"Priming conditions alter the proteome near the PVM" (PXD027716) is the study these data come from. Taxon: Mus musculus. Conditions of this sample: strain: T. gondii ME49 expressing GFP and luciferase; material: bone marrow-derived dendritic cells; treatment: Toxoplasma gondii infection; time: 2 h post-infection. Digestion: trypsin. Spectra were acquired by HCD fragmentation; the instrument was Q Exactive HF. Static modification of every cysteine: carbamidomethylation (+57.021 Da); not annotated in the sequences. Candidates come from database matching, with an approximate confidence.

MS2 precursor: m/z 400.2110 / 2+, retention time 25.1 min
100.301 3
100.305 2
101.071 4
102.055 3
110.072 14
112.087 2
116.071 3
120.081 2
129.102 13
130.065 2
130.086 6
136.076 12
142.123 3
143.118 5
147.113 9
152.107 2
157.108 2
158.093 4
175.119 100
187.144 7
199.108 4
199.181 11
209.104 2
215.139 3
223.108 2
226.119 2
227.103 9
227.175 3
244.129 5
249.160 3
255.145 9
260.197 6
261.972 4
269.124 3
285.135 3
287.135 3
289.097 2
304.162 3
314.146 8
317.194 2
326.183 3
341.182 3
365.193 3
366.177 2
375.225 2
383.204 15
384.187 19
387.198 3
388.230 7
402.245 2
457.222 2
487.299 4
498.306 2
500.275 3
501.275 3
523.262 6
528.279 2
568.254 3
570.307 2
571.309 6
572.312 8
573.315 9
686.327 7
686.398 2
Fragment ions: 255.145: y2 +HV; 326.183: y3 +A; 457.222: y4 +M; 686.327: y6 +TQ; 215.139: b2 +LT; 568.254: y5-NH3; 187.144: a2; 101.071: Imm-Q; 110.072: Imm-H
Candidates, best first:
  LTQMAHV | fairly high
PTMs: none
Monoisotopic mass: 798.4058 Da
Precursor error: +2.0 ppm
Intensity explained: 13%
Cleavages seen: 5 of 6
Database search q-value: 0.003
Source protein: Hexokinase-3 (Hk3, Q3TRM8)
Protein positions: 916-922
Taxon: Mus musculus
Order not shown by the fragments: H6-V7